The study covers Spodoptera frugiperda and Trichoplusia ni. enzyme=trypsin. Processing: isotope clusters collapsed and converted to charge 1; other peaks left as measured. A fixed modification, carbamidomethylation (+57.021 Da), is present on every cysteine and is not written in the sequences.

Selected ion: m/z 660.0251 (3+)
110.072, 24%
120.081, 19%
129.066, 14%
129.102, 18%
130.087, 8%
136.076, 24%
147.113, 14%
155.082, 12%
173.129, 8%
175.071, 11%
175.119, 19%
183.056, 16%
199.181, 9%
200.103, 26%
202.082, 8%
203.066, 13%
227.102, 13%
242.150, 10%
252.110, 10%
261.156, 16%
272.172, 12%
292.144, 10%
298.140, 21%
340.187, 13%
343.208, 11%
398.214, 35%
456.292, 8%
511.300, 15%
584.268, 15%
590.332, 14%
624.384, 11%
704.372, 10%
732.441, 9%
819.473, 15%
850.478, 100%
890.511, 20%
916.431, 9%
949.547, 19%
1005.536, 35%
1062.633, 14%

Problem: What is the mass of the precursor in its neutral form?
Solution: It comes to 1977.053 Da, via (m/z − 1.00728) × 3.

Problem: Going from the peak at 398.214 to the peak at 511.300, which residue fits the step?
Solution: It works out to 113.086, which fits leucine or isoleucine (L/I) (residue mass 113.084).

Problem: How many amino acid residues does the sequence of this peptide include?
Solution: 18 amino acid residues.

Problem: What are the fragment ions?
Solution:
mz,ion
147.113,y1 +K
261.156,y2 +N
398.214,y3 +H
511.300,y4 +I
624.384,y5 +I
850.478,y7 +PE
949.547,y8 +V
1062.633,y9 +L
203.066,b2 +DS
916.431,b9
129.102,y1-H2O
130.087,y1-NH3
298.140,b3-H2O
584.268,b6-H2O
175.071,a2
202.082,int. SN
227.102,int. PE
242.150,int. LQ
252.110,int. HN
340.187,int. PEI
590.332,int. PEIIH
704.372,int. PEIIHN
110.072,H immonium

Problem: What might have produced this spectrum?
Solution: DSLQGTSNILVPEIIHNK (prob. 99%)

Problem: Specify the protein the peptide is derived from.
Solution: SFRICE_010549 (SFRICE_010549, A0A2H1W6N9, Spodoptera frugiperda), residues 106 to 123 (other genes whose proteins hold it: 2).